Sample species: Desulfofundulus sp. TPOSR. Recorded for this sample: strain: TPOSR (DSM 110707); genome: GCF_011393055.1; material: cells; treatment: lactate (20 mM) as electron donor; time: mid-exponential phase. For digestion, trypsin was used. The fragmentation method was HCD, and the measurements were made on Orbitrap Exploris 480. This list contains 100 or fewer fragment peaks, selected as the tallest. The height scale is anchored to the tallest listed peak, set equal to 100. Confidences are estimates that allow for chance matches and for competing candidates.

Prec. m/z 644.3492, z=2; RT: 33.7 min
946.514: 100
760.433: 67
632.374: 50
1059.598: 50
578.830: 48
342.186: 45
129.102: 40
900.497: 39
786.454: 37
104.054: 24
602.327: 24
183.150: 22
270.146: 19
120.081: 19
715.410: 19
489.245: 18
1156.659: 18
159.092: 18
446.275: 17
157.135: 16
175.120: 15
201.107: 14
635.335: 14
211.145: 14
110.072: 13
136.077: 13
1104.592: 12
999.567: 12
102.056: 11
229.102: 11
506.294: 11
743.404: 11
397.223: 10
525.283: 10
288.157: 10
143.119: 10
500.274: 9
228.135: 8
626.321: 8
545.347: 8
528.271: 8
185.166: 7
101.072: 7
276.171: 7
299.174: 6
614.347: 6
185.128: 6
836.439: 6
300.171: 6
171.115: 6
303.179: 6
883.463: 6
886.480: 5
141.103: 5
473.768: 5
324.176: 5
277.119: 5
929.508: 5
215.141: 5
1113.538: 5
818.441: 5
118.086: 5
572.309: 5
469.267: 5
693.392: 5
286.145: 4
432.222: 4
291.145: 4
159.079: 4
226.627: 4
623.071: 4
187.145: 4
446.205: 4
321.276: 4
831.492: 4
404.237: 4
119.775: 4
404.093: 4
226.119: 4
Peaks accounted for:
* 175.12 = y1
* 276.17 = y2
* 446.28 = y4
* 545.35 = y5
* 632.37 = y6
* 760.43 = y7
* 946.51 = y8
* 473.77 = y8^2
* 1059.60 = y9
* 1156.66 = y10
* 578.83 = y10^2
* 229.10 = b2
* 342.19 = b3
* 528.27 = b4
* 743.40 = y7-NH3
* 324.18 = b3-H2O
* 201.11 = a2
* 500.27 = a4
* 635.34 = p-H2O^2
* 143.12 = GI-CO internal
* 171.12 = GI internal
* 183.15 = PL-CO internal
* 187.15 = IT-CO internal
* 211.15 = PL internal
* 215.14 = IT internal
* 300.17 = LW internal
* 397.22 = PLW internal
* 525.28 = PLWQ internal
* 101.07 = immonium Q
* 104.05 = immonium M
* 159.09 = immonium W
Sequence: MPLWQSVGITR, probability 99%
Modifications: none; Elemental formula: C58H94N16O15S; Precursor error: +2.6 ppm; Explained intensity: 57%; Backbone bonds with an ion: 9 of 10; Measured neutral mass: 1286.684 Da; Order taken from the database: G8-I9
Likely interfering peptide: SSLVNAILGEQR [z=2] - b3 288.16, y2 303.18, y3 432.22, y4 489.25, b6 572.31, y5 602.33, y6 715.41, y7 786.45, y8 900.50, y9 999.57